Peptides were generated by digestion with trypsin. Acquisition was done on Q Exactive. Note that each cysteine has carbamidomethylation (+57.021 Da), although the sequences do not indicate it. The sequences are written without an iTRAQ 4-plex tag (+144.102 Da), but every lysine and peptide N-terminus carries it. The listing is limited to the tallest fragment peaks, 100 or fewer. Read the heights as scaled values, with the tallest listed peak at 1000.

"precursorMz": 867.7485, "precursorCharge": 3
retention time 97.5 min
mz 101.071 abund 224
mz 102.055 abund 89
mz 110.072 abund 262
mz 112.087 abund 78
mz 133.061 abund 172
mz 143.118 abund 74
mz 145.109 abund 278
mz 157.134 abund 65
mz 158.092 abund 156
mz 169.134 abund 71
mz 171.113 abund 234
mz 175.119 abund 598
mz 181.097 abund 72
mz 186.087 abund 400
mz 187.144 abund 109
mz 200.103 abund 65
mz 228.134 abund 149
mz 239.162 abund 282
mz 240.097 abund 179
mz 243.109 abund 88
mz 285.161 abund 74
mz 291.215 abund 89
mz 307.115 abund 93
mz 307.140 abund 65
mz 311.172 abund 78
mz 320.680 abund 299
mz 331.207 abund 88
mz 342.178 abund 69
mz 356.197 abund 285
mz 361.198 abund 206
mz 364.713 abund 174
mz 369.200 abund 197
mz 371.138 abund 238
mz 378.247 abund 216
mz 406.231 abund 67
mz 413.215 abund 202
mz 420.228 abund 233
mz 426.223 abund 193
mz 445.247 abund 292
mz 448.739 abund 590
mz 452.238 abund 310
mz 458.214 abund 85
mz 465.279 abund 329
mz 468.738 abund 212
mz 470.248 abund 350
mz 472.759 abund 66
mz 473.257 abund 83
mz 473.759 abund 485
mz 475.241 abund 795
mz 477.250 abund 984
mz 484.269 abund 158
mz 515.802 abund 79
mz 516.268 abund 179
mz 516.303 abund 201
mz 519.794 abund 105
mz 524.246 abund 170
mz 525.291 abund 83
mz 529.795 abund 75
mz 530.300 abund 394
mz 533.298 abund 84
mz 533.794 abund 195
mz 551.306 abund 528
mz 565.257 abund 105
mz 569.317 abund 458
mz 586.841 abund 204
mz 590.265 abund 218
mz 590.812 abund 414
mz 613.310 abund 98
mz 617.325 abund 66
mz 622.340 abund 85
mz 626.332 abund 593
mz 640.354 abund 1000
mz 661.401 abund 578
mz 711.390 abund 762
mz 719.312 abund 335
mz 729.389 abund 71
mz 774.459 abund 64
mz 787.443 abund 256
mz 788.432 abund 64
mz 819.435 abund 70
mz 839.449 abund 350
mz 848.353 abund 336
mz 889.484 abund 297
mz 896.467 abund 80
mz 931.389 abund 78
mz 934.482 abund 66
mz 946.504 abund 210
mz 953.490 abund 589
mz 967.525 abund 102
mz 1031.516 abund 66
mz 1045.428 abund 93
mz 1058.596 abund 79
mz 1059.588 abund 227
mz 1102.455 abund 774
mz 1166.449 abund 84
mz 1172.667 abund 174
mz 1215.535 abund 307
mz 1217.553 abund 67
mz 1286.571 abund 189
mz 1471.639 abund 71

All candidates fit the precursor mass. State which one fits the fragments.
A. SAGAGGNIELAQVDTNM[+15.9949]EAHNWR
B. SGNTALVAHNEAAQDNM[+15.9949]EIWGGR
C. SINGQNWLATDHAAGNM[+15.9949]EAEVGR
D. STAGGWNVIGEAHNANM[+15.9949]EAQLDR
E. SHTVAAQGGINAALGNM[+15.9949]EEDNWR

E, i.e. SHTVAAQGGINAALGNM[+15.9949]EEDNWR.

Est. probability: 0.99
Matched peaks: b5 640.354 | b9++ 477.250 | y3 475.241 | y9-CH4SO 1102.455 | b6 711.390 | y1 175.119 | b12++ 626.332 | b8++ 448.739 | b9 953.490 | b4-H2O 551.306 | b4 569.317 | b11++ 590.812 | internal-QG 186.087 | b3 470.248 | b7 839.449 | y6 848.353 | y5 719.312 | b3-H2O 452.238 | y10-CH4SO 1215.535 | b5++ 320.680 | b6++ 356.197 | tag ion 145.109 | imm. H 110.072 | internal-VA 171.113 | b7++ 420.228 | imm. Q 101.071 | y4 590.265 | b9-NH3++ 468.738 | y2 361.198 | b2 369.200 | b10++ 533.794 | y11-CH4SO 1286.571 | y1-NH3 158.092 | internal-IN 228.134 | y8-CH4SO 1045.428 | imm. E 102.055 | internal-QGG 243.109 | y3-NH3 458.214 | b5-H2O 622.340 | y9 1166.449 | b8 896.467 | y7-CH4SO 931.389 | imm. R-NH3 112.087 | internal-VA-CO 143.118 | b4++ 285.161 | internal-GGIN 342.178 | b12-H2O++ 617.325 | internal-AQ 200.103